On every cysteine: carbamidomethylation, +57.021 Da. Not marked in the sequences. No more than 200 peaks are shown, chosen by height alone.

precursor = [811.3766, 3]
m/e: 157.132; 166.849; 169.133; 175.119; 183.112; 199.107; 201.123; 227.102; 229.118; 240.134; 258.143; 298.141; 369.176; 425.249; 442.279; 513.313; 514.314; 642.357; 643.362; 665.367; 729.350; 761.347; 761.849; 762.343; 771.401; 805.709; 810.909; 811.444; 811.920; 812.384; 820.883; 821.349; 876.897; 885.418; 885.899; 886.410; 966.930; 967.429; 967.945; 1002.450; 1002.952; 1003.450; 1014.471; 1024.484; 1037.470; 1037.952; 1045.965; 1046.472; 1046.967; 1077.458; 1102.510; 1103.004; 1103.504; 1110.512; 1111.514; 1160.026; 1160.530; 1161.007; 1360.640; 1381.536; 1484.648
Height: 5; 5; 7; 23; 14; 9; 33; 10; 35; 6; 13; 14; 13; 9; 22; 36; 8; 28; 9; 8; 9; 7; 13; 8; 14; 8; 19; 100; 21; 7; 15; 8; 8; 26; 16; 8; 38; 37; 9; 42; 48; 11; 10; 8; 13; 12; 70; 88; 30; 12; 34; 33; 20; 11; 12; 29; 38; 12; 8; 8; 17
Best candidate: LDLSAYERPEEDENEEAPVAR
Match confidence: 99%
Mods: none; Monoisotopic mass: 2431.1139 Da; Precursor mass error: -2.4 ppm; Intensity explained: 66%; Bond coverage: 12 of 20; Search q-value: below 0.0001; Species: Homo sapiens; Observed mass: 2431.108 Da; Order not shown by the fragments: Y6-E7, P9-N14, P18-A20
Annotation:
175.119 → y(1)
199.107 → internal PE-CO
201.123 → a(2)
227.102 → internal PE
229.118 → b(2)
298.141 → internal EAP
425.249 → y(4)-NH3
442.279 → y(4)
513.313 → y(5)
514.314 → y(5) iso1
642.357 → y(6)
643.362 → y(6) iso1
771.401 → y(7)
805.709 → prec-NH3^3+
820.883 → y(14)^2+
876.897 → y(15)-NH3^2+
966.930 → y(16)^2+
967.429 → y(16)^2+ iso1
1002.450 → y(17)^2+
1002.952 → y(17)^2+ iso1
1003.450 → y(17)^2+ iso2
1045.965 → y(18)^2+
1046.472 → y(18)^2+ iso1
1046.967 → y(18)^2+ iso2
1102.510 → y(19)^2+
1103.004 → y(19)^2+ iso1
1103.504 → y(19)^2+ iso2
1160.026 → y(20)^2+
1160.530 → y(20)^2+ iso1
1484.648 → y(13)

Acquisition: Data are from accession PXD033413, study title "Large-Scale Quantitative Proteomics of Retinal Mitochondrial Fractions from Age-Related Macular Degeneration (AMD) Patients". Biological source: Homo sapiens. Protein cleavage by trypsin. Measured on Orbitrap Fusion Lumos.